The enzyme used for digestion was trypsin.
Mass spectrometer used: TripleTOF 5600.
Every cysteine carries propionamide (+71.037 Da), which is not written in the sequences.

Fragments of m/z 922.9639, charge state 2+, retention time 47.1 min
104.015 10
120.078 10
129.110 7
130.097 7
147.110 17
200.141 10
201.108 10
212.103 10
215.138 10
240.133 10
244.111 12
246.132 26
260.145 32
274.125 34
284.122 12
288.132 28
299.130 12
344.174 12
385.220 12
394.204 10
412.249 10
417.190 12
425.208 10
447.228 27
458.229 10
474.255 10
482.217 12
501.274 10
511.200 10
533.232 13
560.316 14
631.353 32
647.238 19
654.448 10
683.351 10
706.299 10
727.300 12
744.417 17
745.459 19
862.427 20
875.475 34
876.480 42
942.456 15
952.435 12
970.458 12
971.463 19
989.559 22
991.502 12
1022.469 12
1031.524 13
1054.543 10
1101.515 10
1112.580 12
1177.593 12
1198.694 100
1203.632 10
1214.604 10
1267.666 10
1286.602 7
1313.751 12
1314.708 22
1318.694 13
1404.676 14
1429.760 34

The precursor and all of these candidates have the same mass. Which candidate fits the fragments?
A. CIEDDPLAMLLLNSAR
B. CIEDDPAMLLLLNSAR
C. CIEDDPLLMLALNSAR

The answer is CIEDDPLLMLALNSAR, option C.

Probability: 99%
Fragment annotation:
ion	m/z
a2	260.145
b2	288.132
y4	447.228
y5	560.316
y6	631.353
b5	647.238
y8	875.475
a8	942.456
b8-H2O	952.435
b8	970.458
b9	1101.515
y11	1198.694
y12	1313.751